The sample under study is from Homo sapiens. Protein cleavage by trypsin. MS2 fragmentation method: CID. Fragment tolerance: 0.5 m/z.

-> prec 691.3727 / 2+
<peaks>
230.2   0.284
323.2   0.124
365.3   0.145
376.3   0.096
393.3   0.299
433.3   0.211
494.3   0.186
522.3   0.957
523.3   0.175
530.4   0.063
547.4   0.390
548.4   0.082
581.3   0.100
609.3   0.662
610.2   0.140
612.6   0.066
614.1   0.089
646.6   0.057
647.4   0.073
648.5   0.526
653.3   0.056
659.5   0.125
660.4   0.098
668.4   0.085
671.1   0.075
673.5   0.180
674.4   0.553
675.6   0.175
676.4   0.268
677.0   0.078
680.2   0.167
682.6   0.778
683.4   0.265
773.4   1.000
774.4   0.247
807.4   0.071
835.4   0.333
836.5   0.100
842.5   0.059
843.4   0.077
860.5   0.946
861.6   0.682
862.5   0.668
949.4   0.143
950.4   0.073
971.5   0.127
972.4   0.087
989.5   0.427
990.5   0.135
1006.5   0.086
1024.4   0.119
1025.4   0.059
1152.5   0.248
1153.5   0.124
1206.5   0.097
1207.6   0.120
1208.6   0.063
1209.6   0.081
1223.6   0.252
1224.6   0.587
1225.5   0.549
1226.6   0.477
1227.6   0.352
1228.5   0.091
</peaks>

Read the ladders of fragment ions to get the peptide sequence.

With m/z 691.3727 and charge 2+, the precursor has a neutral mass of 1380.731 Da.

Reading from the C-terminal end, the y series starts at water plus a proton (19.018):
y1 376.3: +357.3 = K(+229.16)
y2 433.3: +57.0 = G
y3 547.4: +114.1 = N
y4 676.4: +129.0 = E
y5 773.4: +97.0 = P
y6 860.5: +87.1 = S
y7 989.5: +129.0 = E
MH+ - last y ion: 392.2 = Y with the terminal +229.16

b ladder, starting at 1.007 for a proton, read from the N-terminus:
b1 393.3: +392.3 = Y with the terminal +229.16
b2 522.3: +129.0 = E
b3 609.3: +87.0 = S
b5 835.4: +226.1 = a gap, perhaps E + P, or L/I + L/I
b6 949.4: +114.0 = N
b7 1006.5: +57.1 = G
Spacing between the final b ion and MH+ minus water: 357.2 = K(+229.16)

matched_peptide = [TMT6plex]-YESPENGK[TMT6plex]; calculated_mass = 1380.729 Da.

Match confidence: 0.99
Assignments: a(1) at 365.3, y(1) at 376.3, b(1) at 393.3, y(2) at 433.3, a(2) at 494.3, b(2) at 522.3, b(2) 13C at 523.3, y(3)-NH3 at 530.4, y(3) at 547.4, y(3) 13C at 548.4, a(3) at 581.3, b(3) at 609.3, b(3) 13C at 610.2, y(4) at 676.4, parent-H2O++ at 682.6, y(5) at 773.4, y(5) 13C at 774.4, a(5) at 807.4, b(5) at 835.4, b(5) 13C at 836.5, y(6)-H2O at 842.5, y(6)-NH3 at 843.4, y(6) at 860.5, b(6) at 949.4, b(6) 13C at 950.4, y(7)-H2O at 971.5, y(7)-H2O 13C at 972.4, y(7) at 989.5, y(7) 13C at 990.5, b(7) at 1006.5